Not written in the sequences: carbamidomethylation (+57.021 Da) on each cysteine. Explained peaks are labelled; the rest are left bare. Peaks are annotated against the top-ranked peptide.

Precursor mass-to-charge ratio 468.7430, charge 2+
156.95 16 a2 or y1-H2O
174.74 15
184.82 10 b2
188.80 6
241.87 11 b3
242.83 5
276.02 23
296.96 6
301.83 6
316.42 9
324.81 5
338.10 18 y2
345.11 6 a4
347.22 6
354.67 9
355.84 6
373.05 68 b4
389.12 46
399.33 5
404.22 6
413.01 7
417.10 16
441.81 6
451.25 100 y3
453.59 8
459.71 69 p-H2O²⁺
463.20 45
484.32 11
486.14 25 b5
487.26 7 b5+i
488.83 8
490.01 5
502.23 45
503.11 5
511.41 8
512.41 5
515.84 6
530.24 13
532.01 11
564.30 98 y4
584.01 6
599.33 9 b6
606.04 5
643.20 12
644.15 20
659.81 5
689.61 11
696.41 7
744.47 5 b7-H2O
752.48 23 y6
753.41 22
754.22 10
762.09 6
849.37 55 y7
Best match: SPGMLLYR (confidence 99%)
Elemental formula: C42H69N11O11S
Calculated mass: 935.4899 Da
Precursor mass error: -19.7 ppm
Explained intensity: 53%
Backbone bonds with an ion: 6 of 7
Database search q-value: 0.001
Source protein: AsrB1: predicted anaerobic sulfite reductase, subunit B (asrB1, K0NKY6)

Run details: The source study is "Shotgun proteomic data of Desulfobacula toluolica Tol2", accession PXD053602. organism=Desulfobacula toluolica Tol2. The study compares proteomes of the sulfate-reducing bacterium Desulfobacula toluolica Tol2 grown on different organic substrates, as part of a comparative proteogenomic analysis of six Desulfobacteraceae members. Soluble proteins were analysed by gel-free shotgun proteomics for each substrate condition. Recorded for this sample: strain: Tol2; material: cells. Proteolysis was carried out with trypsin. The mass spectrometer was Bruker Daltonics amaZon series. Fragment tolerance: 0.5 m/z.